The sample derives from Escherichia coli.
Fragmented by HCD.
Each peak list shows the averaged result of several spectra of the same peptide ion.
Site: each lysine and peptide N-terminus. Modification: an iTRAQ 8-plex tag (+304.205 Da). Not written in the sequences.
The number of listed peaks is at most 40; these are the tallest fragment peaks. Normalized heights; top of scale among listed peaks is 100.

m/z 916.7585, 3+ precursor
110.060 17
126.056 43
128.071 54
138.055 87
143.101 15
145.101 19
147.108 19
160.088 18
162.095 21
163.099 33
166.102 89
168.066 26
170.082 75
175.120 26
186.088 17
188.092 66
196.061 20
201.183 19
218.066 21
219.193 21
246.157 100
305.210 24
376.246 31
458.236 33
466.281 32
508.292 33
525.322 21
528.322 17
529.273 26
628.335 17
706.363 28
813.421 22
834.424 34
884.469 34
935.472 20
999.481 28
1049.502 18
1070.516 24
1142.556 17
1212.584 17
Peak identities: 175.120: y1, 246.157: y2, 458.236: y4, 529.273: y5, 628.335: y6, 813.421: y8, 884.469: y9, 999.481: y10, 1070.516: y11, 1212.584: y13, 376.246: b1, 706.363: b5, 834.424: b6, 935.472: b7, 305.210: whole tag
Leading candidate: ADSGAQTN(deam)N(deam)GQAN(deam)AAADAGQVAPDAR (0.99)
Theoretical neutral mass: 2747.2537 Da; Protein: Uncharacterized protein YbgS (ybgS, P0AAV6); Position in protein: 25-50; Species: Escherichia coli; Order not fixed by the main ion series: D2-A5, N8-N13, G19-Q20, P23-D24